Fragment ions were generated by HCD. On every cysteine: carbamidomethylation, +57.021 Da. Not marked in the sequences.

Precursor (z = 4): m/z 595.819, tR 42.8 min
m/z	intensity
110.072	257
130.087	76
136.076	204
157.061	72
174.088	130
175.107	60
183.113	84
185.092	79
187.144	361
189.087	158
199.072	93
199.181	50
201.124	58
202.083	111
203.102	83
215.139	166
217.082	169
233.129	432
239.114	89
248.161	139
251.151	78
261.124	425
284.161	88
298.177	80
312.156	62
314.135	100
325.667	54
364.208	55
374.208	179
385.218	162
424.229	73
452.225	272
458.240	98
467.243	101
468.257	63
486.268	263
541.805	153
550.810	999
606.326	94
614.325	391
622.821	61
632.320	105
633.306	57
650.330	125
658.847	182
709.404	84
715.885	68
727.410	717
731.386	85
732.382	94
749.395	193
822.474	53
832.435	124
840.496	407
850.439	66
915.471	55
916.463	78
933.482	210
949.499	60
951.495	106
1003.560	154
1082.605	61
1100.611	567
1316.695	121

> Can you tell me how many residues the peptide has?
21 amino acid residues.

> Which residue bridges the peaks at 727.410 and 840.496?
Difference 113.086, in line with leucine or isoleucine (L/I) (residue mass 113.084).

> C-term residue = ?
The residue is lysine (K).

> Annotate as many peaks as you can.
y2: 248.161
y3: 385.218
y4: 486.268
y5: 614.325
y6: 727.410
y6++: 364.208
y7: 840.496
y8: 1003.560
y9: 1100.611
y9++: 550.810
y11: 1316.695
y11++: 658.847
b2: 202.083
b4: 452.225
b6: 650.330
b6++: 325.667
b7: 749.395
b8: 850.439
b9: 951.495
y1-NH3: 130.087
y4-H2O: 468.257
y6-H2O: 709.404
y9-H2O: 1082.605
y9-H2O++: 541.805
y10-H2O++: 606.326
b6-H2O: 632.320
b6-NH3: 633.306
b7-H2O: 731.386
b8-H2O: 832.435
b9-H2O: 933.482
b9-H2O++: 467.243
a2: 174.088
a4: 424.229
internal TT-CO: 175.107
internal SL-H2O: 183.113
internal TT-H2O: 185.092
internal TI-CO: 187.144
internal SE-CO: 189.087
internal SE-H2O: 199.072
internal SL: 201.124
internal TT: 203.102
internal TI: 215.139
internal SE: 217.082
internal PY-CO: 233.129
internal TH: 239.114
internal LH: 251.151
internal PY: 261.124
internal PTV: 298.177
internal SEP: 314.135
internal PYI: 374.208
imm H: 110.072
imm Y: 136.076

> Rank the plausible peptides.
NSLHPTVTTISEPYIIQTHTK
Reliability: 99%

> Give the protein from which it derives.
Leucine-rich repeat-containing protein 4 (LRRC4, Q9HBW1), residues 625 to 645.

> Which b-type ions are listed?
b2, b4, b6, b7, b8 and b9.